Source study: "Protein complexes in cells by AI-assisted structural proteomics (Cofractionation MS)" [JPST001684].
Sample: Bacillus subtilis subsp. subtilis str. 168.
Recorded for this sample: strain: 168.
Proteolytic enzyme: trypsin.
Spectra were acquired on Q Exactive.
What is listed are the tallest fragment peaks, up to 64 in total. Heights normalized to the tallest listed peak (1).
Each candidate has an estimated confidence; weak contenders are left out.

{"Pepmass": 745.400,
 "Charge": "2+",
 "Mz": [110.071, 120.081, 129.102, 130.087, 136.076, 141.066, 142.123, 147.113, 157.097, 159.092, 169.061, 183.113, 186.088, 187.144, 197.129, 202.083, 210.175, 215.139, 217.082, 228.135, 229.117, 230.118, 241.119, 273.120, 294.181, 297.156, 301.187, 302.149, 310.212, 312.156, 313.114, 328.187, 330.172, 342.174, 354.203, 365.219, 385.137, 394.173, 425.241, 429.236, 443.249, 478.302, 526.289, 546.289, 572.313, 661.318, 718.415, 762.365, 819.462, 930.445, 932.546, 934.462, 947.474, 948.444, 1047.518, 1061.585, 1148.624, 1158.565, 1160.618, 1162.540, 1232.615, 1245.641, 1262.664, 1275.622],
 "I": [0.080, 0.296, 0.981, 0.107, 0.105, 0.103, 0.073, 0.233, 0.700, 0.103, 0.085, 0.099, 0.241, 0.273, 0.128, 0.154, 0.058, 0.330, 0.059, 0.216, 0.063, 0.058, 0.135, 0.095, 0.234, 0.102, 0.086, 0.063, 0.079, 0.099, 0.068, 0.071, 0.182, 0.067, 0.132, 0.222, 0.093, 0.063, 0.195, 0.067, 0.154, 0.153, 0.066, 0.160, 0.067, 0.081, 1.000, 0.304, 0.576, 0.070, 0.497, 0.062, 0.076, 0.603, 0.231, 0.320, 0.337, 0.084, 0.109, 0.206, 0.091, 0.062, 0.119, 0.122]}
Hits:
#1 GVANSELTPE(me)LAFK (highly likely, 90%)
Modified residues: methylation on E10
Calculated mass: 1488.7824 Da
Intensity explained: 65%
Bonds covered: 11 of 13
Order not shown by the fragments: G1-V2, P9-E10
Peak assignments: 147.11 y1, 294.18 y2, 365.22 y3, 478.30 y4, 718.42 y6, 819.46 y7, 932.55 y8, 1061.59 y9, 1148.62 y10, 1262.66 y11, 157.10 b2, 228.14 b3, 342.17 b4, 130.09 y1-NH3, 1245.64 y11-NH3, 129.10 a2, 186.09 int. AN, 187.14 int. LT-CO, 197.13 int. LT-H2O, 202.08 int. NS, 215.14 int. LT, 217.08 int. SE, 241.12 int. PE(me), 273.12 int. ANS, 328.19 int. E(me)LA, 354.20 int. PE(me)L, 425.24 int. PE(me)LA, 120.08 imm F